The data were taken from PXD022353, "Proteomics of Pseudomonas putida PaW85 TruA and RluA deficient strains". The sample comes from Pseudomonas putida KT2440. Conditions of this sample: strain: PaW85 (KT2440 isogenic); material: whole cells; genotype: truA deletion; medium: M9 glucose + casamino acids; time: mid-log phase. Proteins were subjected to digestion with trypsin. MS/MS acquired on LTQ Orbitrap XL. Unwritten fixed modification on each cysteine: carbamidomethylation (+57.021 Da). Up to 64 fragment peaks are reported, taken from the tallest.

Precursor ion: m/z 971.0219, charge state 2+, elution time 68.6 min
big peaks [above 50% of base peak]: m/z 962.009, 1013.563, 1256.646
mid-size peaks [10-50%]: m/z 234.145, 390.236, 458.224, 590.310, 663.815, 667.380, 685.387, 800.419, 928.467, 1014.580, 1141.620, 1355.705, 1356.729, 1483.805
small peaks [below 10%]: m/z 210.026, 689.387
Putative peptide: EAKEKVDGAPQVVAEGVSK (very high)
PTMs: none
Elemental formula: C83H141N23O30
Calculated monoisotopic mass: 1940.0215 Da
Error: +4.0 ppm
Species: Pseudomonas putida
Residues whose order the peaks leave open: E1-E4, G8-A9, P10-V12, A14-E15, G16-V17, S18-K19
Assigned peaks: 234.15 y2 | 390.24 y4 | 590.31 y6 | 689.39 y7 | 1013.56 y10 | 1141.62 y12 | 1256.65 y13 | 1355.71 y14 | 1483.81 y15 | 458.22 b4 | 685.39 b6 | 800.42 b7 | 928.47 b9 | 667.38 b6-H2O | 962.01 p-H2O++